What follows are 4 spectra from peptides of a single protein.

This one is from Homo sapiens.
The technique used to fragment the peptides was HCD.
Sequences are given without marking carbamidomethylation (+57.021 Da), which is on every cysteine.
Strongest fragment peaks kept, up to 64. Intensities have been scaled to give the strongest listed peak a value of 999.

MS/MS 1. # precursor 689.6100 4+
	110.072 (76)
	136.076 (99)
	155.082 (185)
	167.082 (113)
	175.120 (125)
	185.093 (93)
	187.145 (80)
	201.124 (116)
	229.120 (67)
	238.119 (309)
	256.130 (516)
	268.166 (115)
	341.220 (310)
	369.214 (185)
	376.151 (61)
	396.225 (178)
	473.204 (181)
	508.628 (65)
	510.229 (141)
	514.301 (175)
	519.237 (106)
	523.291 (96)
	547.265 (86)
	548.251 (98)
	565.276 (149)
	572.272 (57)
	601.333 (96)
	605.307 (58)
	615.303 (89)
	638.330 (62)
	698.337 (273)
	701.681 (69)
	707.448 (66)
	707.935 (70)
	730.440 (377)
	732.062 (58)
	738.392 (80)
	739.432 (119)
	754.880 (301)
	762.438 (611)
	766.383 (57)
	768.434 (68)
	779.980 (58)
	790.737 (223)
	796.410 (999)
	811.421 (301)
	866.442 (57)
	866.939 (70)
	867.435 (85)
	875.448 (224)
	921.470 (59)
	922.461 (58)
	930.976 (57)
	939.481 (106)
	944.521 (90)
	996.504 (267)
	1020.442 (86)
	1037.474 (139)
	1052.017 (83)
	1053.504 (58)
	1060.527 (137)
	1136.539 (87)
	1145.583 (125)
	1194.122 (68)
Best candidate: PSAIPGLQNQQLLGERGEEHSPLER (99%)
Peak assignments:
	110.072 (76) = imm(H)
	136.076 (99) = none
	155.082 (185) = int PG
	167.082 (113) = b2-H2O
	175.120 (125) = y1
	185.093 (93) = b2
	187.145 (80) = none
	201.124 (116) = none
	229.120 (67) = none
	238.119 (309) = b3-H2O
	256.130 (516) = b3
	268.166 (115) = int IPG
	341.220 (310) = a4
	369.214 (185) = b4
	376.151 (61) = none
	396.225 (178) = int PGLQ
	473.204 (181) = none
	508.628 (65) = none
	510.229 (141) = none
	514.301 (175) = y4
	519.237 (106) = none
	523.291 (96) = b6
	547.265 (86) = none
	548.251 (98) = none
	565.276 (149) = none
	572.272 (57) = none
	601.333 (96) = y5
	605.307 (58) = y10 2+
	615.303 (89) = none
	638.330 (62) = int PGLQNQ
	698.337 (273) = y12 2+
	701.681 (69) = none
	707.448 (66) = none
	707.935 (70) = none
	730.440 (377) = none
	732.062 (58) = none
	738.392 (80) = y6
	739.432 (119) = none
	754.880 (301) = y13 2+
	762.438 (611) = none
	766.383 (57) = none
	768.434 (68) = none
	779.980 (58) = none
	790.737 (223) = none
	796.410 (999) = y21 3+
	811.421 (301) = y14 2+
	866.442 (57) = y15-H2O 2+
	866.939 (70) = y15-NH3 2+
	867.435 (85) = y7
	875.448 (224) = y15 2+
	921.470 (59) = none
	922.461 (58) = none
	930.976 (57) = y16-NH3 2+
	939.481 (106) = y16 2+
	944.521 (90) = none
	996.504 (267) = y17 2+
	1020.442 (86) = none
	1037.474 (139) = none
	1052.017 (83) = y18-NH3 2+
	1053.504 (58) = y9
	1060.527 (137) = y18 2+
	1136.539 (87) = none
	1145.583 (125) = y20 2+
	1194.122 (68) = y21 2+

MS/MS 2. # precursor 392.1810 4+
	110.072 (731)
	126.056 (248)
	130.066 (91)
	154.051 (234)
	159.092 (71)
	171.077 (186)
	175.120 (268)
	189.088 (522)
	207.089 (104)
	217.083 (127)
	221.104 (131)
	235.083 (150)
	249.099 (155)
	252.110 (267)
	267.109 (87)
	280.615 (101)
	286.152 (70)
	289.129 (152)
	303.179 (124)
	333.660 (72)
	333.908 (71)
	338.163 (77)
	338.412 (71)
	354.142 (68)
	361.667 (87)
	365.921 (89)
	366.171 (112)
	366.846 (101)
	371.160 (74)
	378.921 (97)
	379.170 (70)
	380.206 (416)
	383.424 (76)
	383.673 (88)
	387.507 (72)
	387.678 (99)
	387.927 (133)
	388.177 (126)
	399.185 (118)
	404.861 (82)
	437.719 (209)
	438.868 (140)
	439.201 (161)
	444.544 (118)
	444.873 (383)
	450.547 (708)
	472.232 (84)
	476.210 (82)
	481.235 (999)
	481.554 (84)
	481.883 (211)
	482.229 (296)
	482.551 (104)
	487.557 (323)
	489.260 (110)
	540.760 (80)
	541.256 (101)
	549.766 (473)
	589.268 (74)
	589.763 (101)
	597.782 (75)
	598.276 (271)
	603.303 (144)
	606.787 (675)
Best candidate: SEHNHSDRNWQR (99%)
Peak assignments:
	110.072 (731) = imm(H)
	126.056 (248) = none
	130.066 (91) = none
	154.051 (234) = none
	159.092 (71) = imm(W)
	171.077 (186) = none
	175.120 (268) = y1
	189.088 (522) = a2
	207.089 (104) = none
	217.083 (127) = b2
	221.104 (131) = none
	235.083 (150) = none
	249.099 (155) = int EH-H2O
	252.110 (267) = int HN
	267.109 (87) = int EH
	280.615 (101) = none
	286.152 (70) = y2-NH3
	289.129 (152) = none
	303.179 (124) = y2
	333.660 (72) = none
	333.908 (71) = none
	338.163 (77) = y10 4+
	338.412 (71) = y10 4+ isotope
	354.142 (68) = b3
	361.667 (87) = none
	365.921 (89) = none
	366.171 (112) = none
	366.846 (101) = y8 3+
	371.160 (74) = none
	378.921 (97) = none
	379.170 (70) = none
	380.206 (416) = y5 2+
	383.424 (76) = none
	383.673 (88) = none
	387.507 (72) = none
	387.678 (99) = parent-H2O 4+
	387.927 (133) = parent-NH3 4+
	388.177 (126) = parent-NH3 4+ isotope
	399.185 (118) = none
	404.861 (82) = y9 3+
	437.719 (209) = y6 2+
	438.868 (140) = none
	439.201 (161) = none
	444.544 (118) = none
	444.873 (383) = none
	450.547 (708) = y10 3+
	472.232 (84) = y3-NH3
	476.210 (82) = none
	481.235 (999) = y7 2+
	481.554 (84) = none
	481.883 (211) = none
	482.229 (296) = none
	482.551 (104) = none
	487.557 (323) = none
	489.260 (110) = y3
	540.760 (80) = y8-H2O 2+
	541.256 (101) = y8-NH3 2+
	549.766 (473) = y8 2+
	589.268 (74) = none
	589.763 (101) = none
	597.782 (75) = y9-H2O 2+
	598.276 (271) = y9-NH3 2+
	603.303 (144) = y4
	606.787 (675) = y9 2+

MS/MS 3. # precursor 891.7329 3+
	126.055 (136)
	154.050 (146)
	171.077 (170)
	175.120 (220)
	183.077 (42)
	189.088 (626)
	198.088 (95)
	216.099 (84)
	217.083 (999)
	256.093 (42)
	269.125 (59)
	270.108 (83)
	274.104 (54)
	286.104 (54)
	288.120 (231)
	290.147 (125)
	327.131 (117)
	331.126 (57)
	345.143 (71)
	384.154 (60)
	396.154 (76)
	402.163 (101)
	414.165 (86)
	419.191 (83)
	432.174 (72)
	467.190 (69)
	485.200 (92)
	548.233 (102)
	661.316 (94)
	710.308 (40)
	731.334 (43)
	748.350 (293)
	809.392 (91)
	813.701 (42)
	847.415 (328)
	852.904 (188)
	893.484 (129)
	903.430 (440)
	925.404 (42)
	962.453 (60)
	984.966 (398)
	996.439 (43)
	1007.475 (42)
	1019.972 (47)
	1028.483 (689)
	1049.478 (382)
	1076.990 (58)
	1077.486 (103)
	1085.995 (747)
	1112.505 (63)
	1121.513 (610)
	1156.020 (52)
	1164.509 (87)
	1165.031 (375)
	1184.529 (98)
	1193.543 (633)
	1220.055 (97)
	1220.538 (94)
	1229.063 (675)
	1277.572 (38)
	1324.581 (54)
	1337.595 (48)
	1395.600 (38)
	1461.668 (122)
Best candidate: SEAGSADSYTSRPSLDSDVSLEEDR (99%)
Peak assignments:
	126.055 (136) = none
	154.050 (146) = none
	171.077 (170) = none
	175.120 (220) = y1
	183.077 (42) = none
	189.088 (626) = a2
	198.088 (95) = int AGS-H2O
	216.099 (84) = int AGS
	217.083 (999) = b2
	256.093 (42) = int SAD-H2O
	269.125 (59) = none
	270.108 (83) = b3-H2O
	274.104 (54) = int SAD
	286.104 (54) = none
	288.120 (231) = b3
	290.147 (125) = y2
	327.131 (117) = b4-H2O
	331.126 (57) = int GSAD
	345.143 (71) = b4
	384.154 (60) = none
	396.154 (76) = none
	402.163 (101) = y3-NH3
	414.165 (86) = b5-H2O
	419.191 (83) = y3
	432.174 (72) = b5
	467.190 (69) = none
	485.200 (92) = b6-H2O
	548.233 (102) = y4
	661.316 (94) = y5
	710.308 (40) = none
	731.334 (43) = y13 2+
	748.350 (293) = y6
	809.392 (91) = y14 2+
	813.701 (42) = none
	847.415 (328) = y7
	852.904 (188) = y15 2+
	893.484 (129) = none
	903.430 (440) = y16 2+
	925.404 (42) = none
	962.453 (60) = y8
	984.966 (398) = y17 2+
	996.439 (43) = none
	1007.475 (42) = none
	1019.972 (47) = y18-NH3 2+
	1028.483 (689) = y18 2+
	1049.478 (382) = y9
	1076.990 (58) = y19-H2O 2+
	1077.486 (103) = y19-NH3 2+
	1085.995 (747) = y19 2+
	1112.505 (63) = y20-H2O 2+
	1121.513 (610) = y20 2+
	1156.020 (52) = y21-H2O 2+
	1164.509 (87) = y10
	1165.031 (375) = y21 2+
	1184.529 (98) = y22-H2O 2+
	1193.543 (633) = y22 2+
	1220.055 (97) = y23-H2O 2+
	1220.538 (94) = y23-NH3 2+
	1229.063 (675) = y23 2+
	1277.572 (38) = y11
	1324.581 (54) = none
	1337.595 (48) = none
	1395.600 (38) = none
	1461.668 (122) = y13

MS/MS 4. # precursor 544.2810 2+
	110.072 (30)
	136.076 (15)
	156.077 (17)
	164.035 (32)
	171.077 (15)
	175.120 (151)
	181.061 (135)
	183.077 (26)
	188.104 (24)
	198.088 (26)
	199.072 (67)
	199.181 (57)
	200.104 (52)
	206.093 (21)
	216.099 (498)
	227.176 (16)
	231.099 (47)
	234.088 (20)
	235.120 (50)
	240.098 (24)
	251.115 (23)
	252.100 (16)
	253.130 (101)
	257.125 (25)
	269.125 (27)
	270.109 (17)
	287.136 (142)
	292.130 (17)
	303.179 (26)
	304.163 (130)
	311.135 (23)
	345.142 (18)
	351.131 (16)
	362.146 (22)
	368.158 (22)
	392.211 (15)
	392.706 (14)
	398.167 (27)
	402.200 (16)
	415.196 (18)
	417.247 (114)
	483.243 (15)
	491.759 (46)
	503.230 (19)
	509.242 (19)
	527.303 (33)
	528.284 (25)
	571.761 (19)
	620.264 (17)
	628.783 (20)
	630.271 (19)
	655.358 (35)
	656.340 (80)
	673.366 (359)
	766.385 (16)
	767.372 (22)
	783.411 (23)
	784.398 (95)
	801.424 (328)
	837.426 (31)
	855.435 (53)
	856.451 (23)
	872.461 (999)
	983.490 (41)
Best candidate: SQAQQQLER (99%)
Peak assignments:
	110.072 (30) = none
	136.076 (15) = none
	156.077 (17) = none
	164.035 (32) = none
	171.077 (15) = none
	175.120 (151) = y1
	181.061 (135) = none
	183.077 (26) = none
	188.104 (24) = a2
	198.088 (26) = b2-H2O
	199.072 (67) = b2-NH3
	199.181 (57) = none
	200.104 (52) = int QA
	206.093 (21) = none
	216.099 (498) = b2
	227.176 (16) = none
	231.099 (47) = none
	234.088 (20) = none
	235.120 (50) = none
	240.098 (24) = none
	251.115 (23) = none
	252.100 (16) = none
	253.130 (101) = none
	257.125 (25) = int QQ
	269.125 (27) = b3-H2O
	270.109 (17) = b3-NH3
	287.136 (142) = b3
	292.130 (17) = none
	303.179 (26) = none
	304.163 (130) = y2
	311.135 (23) = none
	345.142 (18) = none
	351.131 (16) = none
	362.146 (22) = none
	368.158 (22) = none
	392.211 (15) = y6-H2O 2+
	392.706 (14) = y6-NH3 2+
	398.167 (27) = b4-NH3
	402.200 (16) = none
	415.196 (18) = b4
	417.247 (114) = y3
	483.243 (15) = none
	491.759 (46) = y8-H2O 2+
	503.230 (19) = none
	509.242 (19) = none
	527.303 (33) = none
	528.284 (25) = y4-NH3
	571.761 (19) = none
	620.264 (17) = none
	628.783 (20) = none
	630.271 (19) = none
	655.358 (35) = y5-H2O
	656.340 (80) = y5-NH3
	673.366 (359) = y5
	766.385 (16) = b7-H2O
	767.372 (22) = b7-NH3
	783.411 (23) = y6-H2O
	784.398 (95) = b7
	801.424 (328) = y6
	837.426 (31) = none
	855.435 (53) = y7-NH3
	856.451 (23) = none
	872.461 (999) = y7
	983.490 (41) = y8-NH3

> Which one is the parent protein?
Voltage-dependent L-type calcium channel subunit beta-3 (CACNB3, P54284).

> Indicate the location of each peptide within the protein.
SEAGSADSYTSRPSLDSDVSLEEDR (13-37), SQAQQQLER (46-54), PSAIPGLQNQQLLGERGEEHSPLER (373-397), SEHNHSDRNWQR (464-475).

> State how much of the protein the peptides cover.
In residues: 71 of 484, or 15%.